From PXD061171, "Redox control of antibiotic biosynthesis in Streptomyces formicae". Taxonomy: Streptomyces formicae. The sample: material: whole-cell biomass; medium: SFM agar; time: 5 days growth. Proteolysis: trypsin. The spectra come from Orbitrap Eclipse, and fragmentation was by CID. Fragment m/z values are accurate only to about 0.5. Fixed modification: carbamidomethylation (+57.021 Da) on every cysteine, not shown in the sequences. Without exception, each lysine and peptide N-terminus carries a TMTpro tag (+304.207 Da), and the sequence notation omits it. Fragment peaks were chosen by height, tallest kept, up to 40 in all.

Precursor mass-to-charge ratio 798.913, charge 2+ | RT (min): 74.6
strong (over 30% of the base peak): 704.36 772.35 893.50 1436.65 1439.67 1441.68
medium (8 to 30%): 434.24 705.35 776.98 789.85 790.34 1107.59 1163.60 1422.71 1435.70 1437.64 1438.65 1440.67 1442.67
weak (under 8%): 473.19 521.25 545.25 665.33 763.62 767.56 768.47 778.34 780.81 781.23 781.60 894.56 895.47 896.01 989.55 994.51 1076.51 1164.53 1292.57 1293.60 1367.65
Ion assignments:
ion	m/z
b1	434.24
y3-NH3	473.19
b2	521.25
b4	665.33
y5	704.36
y5 M+1	705.35
b5	778.34
precursor-H2O^2	789.85
b6	893.50
b6 M+1	894.56
y8	989.55
b7	994.51
y9	1076.51
b8	1107.59
y10	1163.60
y10 M+1	1164.53
b9	1293.60
b10	1422.71
Best match: ESSGLDTLWER - 99%
Mods: only the fixed ones | Chemical formula: C63[13C]7H110N16[15N]2O24 | Share of listed intensity explained: 45% | Bond coverage: 10 of 10 | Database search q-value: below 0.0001 | From protein: Putative periplasmic protein kinase ArgK and related GTPases of G3E family (KY5_0407, A0A291Q1P8) | Residues: 242-252 | Organism: Streptomyces formicae | Neutral mass: 1595.811 Da